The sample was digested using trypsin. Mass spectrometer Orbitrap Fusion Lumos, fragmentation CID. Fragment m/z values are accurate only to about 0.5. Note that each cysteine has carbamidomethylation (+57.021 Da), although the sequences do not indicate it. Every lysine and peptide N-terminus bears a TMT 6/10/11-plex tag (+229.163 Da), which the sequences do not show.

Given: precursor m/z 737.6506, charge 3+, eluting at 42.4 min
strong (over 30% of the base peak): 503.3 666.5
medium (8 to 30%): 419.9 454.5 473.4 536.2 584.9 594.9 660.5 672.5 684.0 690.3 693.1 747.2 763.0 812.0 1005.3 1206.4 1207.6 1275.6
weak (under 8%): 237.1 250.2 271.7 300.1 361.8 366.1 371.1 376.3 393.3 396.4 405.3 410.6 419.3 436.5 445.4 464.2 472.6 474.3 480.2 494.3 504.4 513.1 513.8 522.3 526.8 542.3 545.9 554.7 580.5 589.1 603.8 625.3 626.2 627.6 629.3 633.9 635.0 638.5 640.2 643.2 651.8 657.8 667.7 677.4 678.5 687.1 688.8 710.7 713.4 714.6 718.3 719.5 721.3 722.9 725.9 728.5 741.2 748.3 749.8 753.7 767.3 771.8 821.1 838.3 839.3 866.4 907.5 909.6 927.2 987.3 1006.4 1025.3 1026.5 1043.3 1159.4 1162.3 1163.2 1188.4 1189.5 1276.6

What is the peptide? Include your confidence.
- YSPTS[+79.9663]PTYS[+79.9663]PTS[+79.9663]PK 95%

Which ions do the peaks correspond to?
376.3 -> y1+ | 640.2 -> y3+ | 741.2 -> y4+ | 838.3 -> y5+ | 419.9 -> y5++ | 1005.3 -> y6+ | 503.3 -> y6++ | 584.9 -> y7++ | 684.0 -> y9++ | 767.3 -> y10++ | 866.4 -> y12++ | 480.2 -> b2+ | 1043.3 -> b7+ | 1206.4 -> b8+ | 542.3 -> y3-H3PO4+ | 987.3 -> y6-H2O+ | 454.5 -> y6-H3PO4++ | 536.2 -> y7-H3PO4++ | 718.3 -> y10-H3PO4++ | 747.2 -> b5-H3PO4+ | 1025.3 -> b7-H2O+ | 1188.4 -> b8-H2O+ | 594.9 -> b8-H2O++ | 1275.6 -> b9-H3PO4+ | 638.5 -> b9-H3PO4++ | 473.4 -> y2+ or b7-H3PO4++ | 748.3 -> b5-H3PO4+ M+1 | 839.3 -> y5+ M+1 | 1006.4 -> y6+ M+1 | 1026.5 -> b7-H2O+ M+1 | 1189.5 -> b8-H2O+ M+1 | 1207.6 -> b8+ M+1 | 1276.6 -> b9-H3PO4+ M+1

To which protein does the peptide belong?
DNA-directed RNA polymerase II subunit RPB1 (POLR2A, P24928), residues 1909 to 1922.

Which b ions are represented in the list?
b2, b7 and b8.

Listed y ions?
y1, y3, y4, y5, y6, y7, y9, y10 and y12.